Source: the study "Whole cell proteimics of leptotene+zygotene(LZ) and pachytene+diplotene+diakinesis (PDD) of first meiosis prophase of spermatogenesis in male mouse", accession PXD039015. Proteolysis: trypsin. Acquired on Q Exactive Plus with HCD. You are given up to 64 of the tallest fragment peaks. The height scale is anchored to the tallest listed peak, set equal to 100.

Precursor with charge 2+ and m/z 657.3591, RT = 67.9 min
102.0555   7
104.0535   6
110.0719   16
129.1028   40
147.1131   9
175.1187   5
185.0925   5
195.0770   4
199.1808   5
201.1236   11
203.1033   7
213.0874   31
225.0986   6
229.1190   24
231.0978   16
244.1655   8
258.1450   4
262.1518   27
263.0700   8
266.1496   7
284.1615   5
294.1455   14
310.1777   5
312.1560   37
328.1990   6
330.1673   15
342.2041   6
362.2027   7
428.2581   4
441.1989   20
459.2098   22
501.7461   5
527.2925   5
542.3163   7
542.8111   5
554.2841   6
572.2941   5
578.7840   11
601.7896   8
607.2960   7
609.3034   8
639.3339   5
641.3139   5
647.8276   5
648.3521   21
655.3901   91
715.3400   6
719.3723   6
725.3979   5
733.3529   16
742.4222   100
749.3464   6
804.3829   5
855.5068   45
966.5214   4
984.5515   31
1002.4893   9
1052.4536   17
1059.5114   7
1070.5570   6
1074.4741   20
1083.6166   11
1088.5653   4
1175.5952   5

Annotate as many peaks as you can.
147.1131 y1, 244.1655 y2, 655.3901 y6, 328.1990 y6^2, 742.4222 y7, 855.5068 y8, 428.2581 y8^2, 984.5515 y9, 1083.6166 y10, 542.3163 y10^2, 231.0978 b2, 330.1673 b3, 459.2098 b4, 572.2941 b5, 1070.5570 b10, 129.1028 y1-H2O, 725.3979 y7-NH3, 213.0874 b2-H2O, 312.1560 b3-H2O, 441.1989 b4-H2O, 554.2841 b5-H2O, 641.3139 b6-H2O, 102.0555 a1, 203.1033 a2, 648.3521 p-H2O^2, 185.0925 internal-SP, 201.1236 internal-TV, 229.1190 internal-VE, 342.2041 internal-VEL

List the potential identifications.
{"ETVELSPTGRPK": "very strong, 99%"}